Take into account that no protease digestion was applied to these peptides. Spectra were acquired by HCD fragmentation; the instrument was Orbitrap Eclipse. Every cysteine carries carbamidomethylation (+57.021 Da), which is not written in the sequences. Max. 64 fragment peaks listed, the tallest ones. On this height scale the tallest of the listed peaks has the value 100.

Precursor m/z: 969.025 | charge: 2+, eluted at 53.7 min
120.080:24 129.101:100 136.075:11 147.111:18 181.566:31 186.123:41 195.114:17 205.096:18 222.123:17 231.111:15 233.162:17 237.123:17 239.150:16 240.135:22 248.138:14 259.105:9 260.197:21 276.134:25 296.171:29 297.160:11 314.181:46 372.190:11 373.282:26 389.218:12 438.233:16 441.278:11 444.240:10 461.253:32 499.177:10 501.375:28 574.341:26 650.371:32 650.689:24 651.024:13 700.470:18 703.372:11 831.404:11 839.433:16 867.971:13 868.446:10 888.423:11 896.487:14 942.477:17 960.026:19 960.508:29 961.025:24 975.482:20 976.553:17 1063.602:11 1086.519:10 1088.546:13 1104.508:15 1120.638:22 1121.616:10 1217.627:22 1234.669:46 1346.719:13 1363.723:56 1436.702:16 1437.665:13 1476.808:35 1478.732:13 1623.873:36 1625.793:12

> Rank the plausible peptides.
GKQFIENGSEFAQKLLK 99%

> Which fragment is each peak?
147.111	y1
260.197	y2
373.282	y3
501.375	y4
700.470	y6
1063.602	y9
1120.638	y10
1234.669	y11
1363.723	y12
1476.808	y13
1623.873	y14
186.123	b2
314.181	b3
461.253	b4
574.341	b5
703.372	b6
1436.702	b13
839.433	b15²⁺
129.101	y1-H2O
1346.719	y12-NH3
867.971	y15-NH3²⁺
296.171	b3-H2O
297.160	b3-NH3
960.026	precursor-H2O²⁺
960.508	precursor-NH3²⁺
248.138	int(QF-CO)
259.105	int(NGS)
276.134	int(QF)
389.218	int(QFI)
441.278	int(AQKL)
120.080	F immonium